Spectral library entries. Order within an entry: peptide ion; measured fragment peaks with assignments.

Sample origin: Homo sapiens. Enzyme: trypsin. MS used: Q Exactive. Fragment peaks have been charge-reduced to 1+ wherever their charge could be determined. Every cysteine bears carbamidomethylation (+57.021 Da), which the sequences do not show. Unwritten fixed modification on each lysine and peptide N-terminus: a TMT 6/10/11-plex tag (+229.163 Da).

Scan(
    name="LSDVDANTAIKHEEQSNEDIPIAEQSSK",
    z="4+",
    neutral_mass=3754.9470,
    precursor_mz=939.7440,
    msms=[(110.071,1.25,"imm. H"),(183.149,9.07,"IP-CO internal"),(211.144,5.44,"IP internal"),(230.170,10.25,"tag ion"),(282.181,3.82,"PIA internal"),(315.259,1.28,"a1"),(343.254,2.87,"b1"),(376.275,6.19,"y1"),(411.223,2.25,"PIAE internal"),(430.285,1.07,"b2"),(463.307,10.50,"y2"),(546.316,2.00),(550.339,19.90,"y3"),(644.382,2.82,"b4"),(660.388,2.74,"y4-H2O"),(661.365,6.70),(678.397,14.06,"y4"),(759.407,17.13,"b5"),(772.404,1.01),(789.428,2.76,"y5-H2O"),(805.085,1.15),(807.440,12.17,"y5"),(830.445,5.79,"b6"),(860.462,1.17,"y6-H2O"),(861.452,1.37,"y6-NH3"),(878.477,25.95,"y6"),(881.458,1.48),(898.932,1.33),(944.485,4.11,"b7"),(969.356,4.95),(991.550,7.67),(992.033,2.87),(1027.524,4.94,"b8-H2O"),(1045.536,4.26,"b8"),(1070.595,2.64,"y8-H2O"),(1088.614,37.28,"y8"),(1116.574,4.47,"b9"),(1201.077,2.84),(1229.656,4.43,"b10"),(1326.610,4.39),(1439.698,2.61),(1558.915,3.16,"a11"),(1586.913,23.45,"b11"),(1695.984,2.24,"a12"),(1723.974,9.15,"b12"),(1796.864,1.11),(1825.022,1.35,"a13"),(1853.015,11.82,"b13"),(1983.058,3.09),(2082.124,1.04,"a15"),(2110.115,13.06,"b15"),(2179.135,2.61,"b16-H2O"),(2197.149,5.04,"b16"),(2293.177,3.98,"b17-H2O"),(2311.187,7.37,"b17"),(2440.234,10.34,"b18"),(2520.235,3.59),(2537.236,22.60,"b19-H2O"),(2555.259,100.00,"b19"),(2622.326,1.70),(2639.342,1.15),(2650.321,2.38,"b20-H2O"),(2668.348,6.92,"b20")]
)
Match confidence: 0.99

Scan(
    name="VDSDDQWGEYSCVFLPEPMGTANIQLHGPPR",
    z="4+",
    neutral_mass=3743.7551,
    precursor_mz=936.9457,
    msms=[(120.081,6.07,"imm. F"),(133.043,2.16,"imm. C(cam)"),(136.076,23.55,"imm. Y"),(153.102,3.92),(159.092,24.67,"imm. W"),(187.071,1.93,"GE internal"),(199.107,7.34,"PE-CO internal"),(201.105,4.94,"PM-CO internal"),(227.102,13.99,"PE internal"),(229.100,2.83,"PM internal"),(232.111,6.70,"CV-CO internal"),(233.165,2.15),(247.144,2.72,"VF internal"),(248.070,4.08,"SC internal"),(256.129,4.54),(260.106,6.74,"CV internal"),(286.121,2.86,"PMG internal"),(301.243,2.10,"a1"),(329.238,4.12,"b1"),(347.137,3.74,"SCV internal"),(369.159,2.02),(369.224,9.08,"y3"),(373.150,5.54,"WGE internal"),(407.174,6.41,"CVF internal"),(426.246,21.41,"y4"),(444.265,8.22,"b2"),(538.247,2.38),(563.304,16.41,"y5"),(572.251,1.75,"PMGTAN internal"),(631.283,1.88),(646.325,12.96,"b4"),(676.388,11.36,"y6"),(685.331,2.48),(696.364,1.73,"y13^2"),(761.350,46.14,"b5"),(778.375,3.10),(804.446,8.92,"y7"),(849.930,1.88),(858.941,7.05),(861.415,5.60,"a6"),(888.408,1.75),(889.409,75.54,"b6"),(895.417,3.43),(905.510,4.49),(914.984,2.25),(917.529,4.89,"y8"),(959.474,4.88),(1003.453,5.42),(1008.497,2.13),(1031.574,13.27,"y9"),(1047.495,11.30,"a7"),(1075.488,21.48,"b7"),(1079.542,4.39),(1102.609,14.69,"y10"),(1132.509,22.19,"b8"),(1203.655,8.91,"y11"),(1233.558,3.63,"a9"),(1260.681,23.10,"y12"),(1261.551,40.04,"b9"),(1391.729,5.16,"y13"),(1470.762,5.54,"y14-H2O"),(1488.774,100.00,"y14"),(1714.868,47.02,"y16"),(2944.496,2.97)]
)
Match confidence: 0.99